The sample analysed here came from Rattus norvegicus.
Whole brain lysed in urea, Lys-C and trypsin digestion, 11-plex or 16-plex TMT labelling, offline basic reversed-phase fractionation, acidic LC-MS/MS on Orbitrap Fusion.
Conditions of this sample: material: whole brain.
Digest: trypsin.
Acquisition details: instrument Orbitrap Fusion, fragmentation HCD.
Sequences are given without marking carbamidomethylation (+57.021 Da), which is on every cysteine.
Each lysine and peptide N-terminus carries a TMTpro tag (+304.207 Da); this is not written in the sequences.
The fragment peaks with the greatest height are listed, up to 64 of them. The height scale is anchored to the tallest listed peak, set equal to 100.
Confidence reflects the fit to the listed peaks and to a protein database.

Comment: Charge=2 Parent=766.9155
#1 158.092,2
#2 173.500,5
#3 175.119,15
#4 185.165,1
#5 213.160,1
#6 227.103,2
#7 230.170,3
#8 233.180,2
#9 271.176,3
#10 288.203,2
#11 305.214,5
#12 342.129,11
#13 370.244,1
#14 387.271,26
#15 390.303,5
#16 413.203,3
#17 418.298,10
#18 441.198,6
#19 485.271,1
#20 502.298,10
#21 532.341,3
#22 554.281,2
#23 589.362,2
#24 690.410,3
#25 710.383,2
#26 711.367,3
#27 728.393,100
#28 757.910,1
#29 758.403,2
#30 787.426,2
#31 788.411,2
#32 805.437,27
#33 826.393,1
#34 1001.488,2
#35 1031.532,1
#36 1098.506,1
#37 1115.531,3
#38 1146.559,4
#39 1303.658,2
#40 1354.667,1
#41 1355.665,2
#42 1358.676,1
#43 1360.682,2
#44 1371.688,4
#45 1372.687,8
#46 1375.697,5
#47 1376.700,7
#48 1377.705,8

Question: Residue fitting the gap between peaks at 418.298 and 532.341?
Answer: The spacing comes out at 114.043. That corresponds to asparagine (N), residue mass 114.043.

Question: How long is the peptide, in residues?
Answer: 11 residues in total.

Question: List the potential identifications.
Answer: LNGTDPEDVIR - almost certain, 99%

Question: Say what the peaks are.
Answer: 728.393 = y6 | 805.437 = b5 | 387.271 = y3 | 175.119 = y1 | 342.129 = int(DPE) | 502.298 = y4 | 418.298 = b1 | 441.198 = int(PEDV) | 390.303 = a1 | 305.214 = intact tag | 1146.559 = b8 | 711.367 = y6-NH3 | 532.341 = b2 | 1115.531 = y10 | 271.176 = y2-NH3 | 690.410 = b4 | 288.203 = y2 | 758.403 = prec-NH3++ | 1001.488 = y9 | 227.103 = int(PE) | 589.362 = b3 | 710.383 = y6-H2O | 788.411 = b5-NH3 | 554.281 = int(PEDVI) | 787.426 = b5-H2O | 158.092 = y1-NH3 | 485.271 = y4-NH3 | 826.393 = y7-NH3 | 213.160 = int(VI) | 370.244 = y3-NH3 | 1098.506 = y10-NH3 | 757.910 = prec-H2O++ | 185.165 = int(VI-CO) | 1031.532 = b7

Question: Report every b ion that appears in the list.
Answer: b1, b2, b3, b4, b5, b7 and b8.